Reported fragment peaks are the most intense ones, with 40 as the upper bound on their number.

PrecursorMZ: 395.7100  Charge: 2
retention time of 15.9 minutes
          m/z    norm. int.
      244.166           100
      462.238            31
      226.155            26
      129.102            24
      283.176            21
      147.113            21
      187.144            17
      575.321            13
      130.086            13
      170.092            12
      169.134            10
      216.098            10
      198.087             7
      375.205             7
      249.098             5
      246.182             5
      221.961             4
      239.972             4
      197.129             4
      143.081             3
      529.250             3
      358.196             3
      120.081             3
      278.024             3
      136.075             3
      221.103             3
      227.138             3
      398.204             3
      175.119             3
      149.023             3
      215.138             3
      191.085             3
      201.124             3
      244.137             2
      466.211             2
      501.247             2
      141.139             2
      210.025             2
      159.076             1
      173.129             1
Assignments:
147.113 → y1 +K
244.166 → y2 +P
375.205 → y3 +M
462.238 → y4 +S
575.321 → y5 +L
216.098 → b3 +GGT
129.102 → y1-H2O
130.086 → y1-NH3
226.155 → y2-H2O
227.138 → y2-NH3
358.196 → y7-H2O++
198.087 → b3-H2O
398.204 → b5-H2O
529.250 → b6-H2O
159.076 → GT internal
173.129 → LS-CO internal
187.144 → TL-CO internal
197.129 → TL-H2O internal
201.124 → LS internal
215.138 → TL internal
Candidate: GGTLSMPK 99%
Molecular formula: C33H59N9O11S
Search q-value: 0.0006
Protein match: Collectin-11 (COLEC11, Q9BWP8)
Protein positions: 174-181
Neutral mass: 789.405 Da

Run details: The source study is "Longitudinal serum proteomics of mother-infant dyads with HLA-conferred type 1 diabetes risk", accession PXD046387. The biological source of the sample is Homo sapiens. Experimental condition: material: serum; clinical group: HLA-conferred type 1 diabetes risk. Digestion: trypsin. The instrument was Q Exactive HF, and the fragmentation method was HCD.